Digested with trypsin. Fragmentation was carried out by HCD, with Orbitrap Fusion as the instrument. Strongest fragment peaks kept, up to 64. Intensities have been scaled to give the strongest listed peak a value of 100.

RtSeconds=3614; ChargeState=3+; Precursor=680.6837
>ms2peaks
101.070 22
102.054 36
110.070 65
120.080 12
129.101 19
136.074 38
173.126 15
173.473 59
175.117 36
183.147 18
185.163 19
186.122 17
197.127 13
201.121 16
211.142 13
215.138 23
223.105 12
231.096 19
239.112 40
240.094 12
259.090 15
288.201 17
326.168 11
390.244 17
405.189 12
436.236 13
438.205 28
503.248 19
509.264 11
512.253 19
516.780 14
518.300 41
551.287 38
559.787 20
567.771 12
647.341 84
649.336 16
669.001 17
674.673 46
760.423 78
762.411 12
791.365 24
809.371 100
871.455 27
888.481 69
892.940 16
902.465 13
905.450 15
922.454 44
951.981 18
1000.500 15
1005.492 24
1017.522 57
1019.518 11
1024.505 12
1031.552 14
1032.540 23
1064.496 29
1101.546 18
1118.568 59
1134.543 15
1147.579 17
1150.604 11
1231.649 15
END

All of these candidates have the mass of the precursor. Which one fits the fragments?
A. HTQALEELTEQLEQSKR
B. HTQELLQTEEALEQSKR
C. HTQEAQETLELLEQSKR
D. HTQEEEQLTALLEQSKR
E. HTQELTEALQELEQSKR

Choice A, HTQALEELTEQLEQSKR.

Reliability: 0.99
Explained peaks:
809.371 → b7
647.341 → y5
760.423 → y6
888.481 → y7
110.070 → imm H
1118.568 → y9
1017.522 → y8
674.673 → precursor-H2O^3
922.454 → b8
518.300 → y4
239.112 → b2
551.287 → b5
102.054 → imm E
175.117 → y1
438.205 → b4
871.455 → y7-NH3
1005.492 → b9-H2O
791.365 → b7-H2O
215.138 → int LT
101.070 → imm Q
559.787 → y9^2
503.248 → b9-H2O^2
231.096 → int TE
512.253 → b9^2
951.981 → y16^2
1101.546 → y9-NH3
390.244 → y3
892.940 → y15-NH3^2
259.090 → int EE
1000.500 → y8-NH3
1231.649 → y10
197.127 → int LT-H2O
567.771 → b10-H2O^2
405.189 → b7^2
509.264 → y8^2